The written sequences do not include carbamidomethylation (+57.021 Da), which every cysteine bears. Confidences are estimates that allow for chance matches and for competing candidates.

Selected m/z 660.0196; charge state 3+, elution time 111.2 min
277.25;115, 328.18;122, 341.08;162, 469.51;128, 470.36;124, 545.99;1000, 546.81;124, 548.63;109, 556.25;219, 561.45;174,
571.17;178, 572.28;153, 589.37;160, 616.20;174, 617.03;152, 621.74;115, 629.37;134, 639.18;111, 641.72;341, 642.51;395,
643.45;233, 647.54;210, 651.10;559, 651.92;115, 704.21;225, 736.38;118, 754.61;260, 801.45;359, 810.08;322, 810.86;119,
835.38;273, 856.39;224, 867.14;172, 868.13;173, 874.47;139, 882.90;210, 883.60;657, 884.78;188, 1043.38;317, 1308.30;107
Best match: VLPLEALVTDAGEVTEMGK(+6.02) (90%)
Modifications: a heavy SILAC label on K19 | Theoretical neutral mass: 1977.0436 Da | Cleavages seen: 6 of 18 | Protein: Stalled ribosome sensor GCN1 (Gcn1, E9PVA8) | Protein positions: 617-635 | Observed mass: 1977.037 Da
Annotated peaks:
mz,ion
341.08,y3
571.17,y5
621.74,y12++
704.21,b14++
736.38,b7
835.38,b8
856.39,y8
874.47,y17-H2O++
883.60,y17++

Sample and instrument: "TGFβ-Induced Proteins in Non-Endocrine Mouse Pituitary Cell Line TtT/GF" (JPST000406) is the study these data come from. Origin (species): Mus musculus. Sample conditions: strain: TtT/GF; material: cultured cells; silac mix: vehicle (light) and TGFβ (heavy); fraction: fraction 2. The protease used was trypsin. Instrument for these spectra: LTQ Orbitrap. The fragment scans are low resolution (about ±0.5 m/z).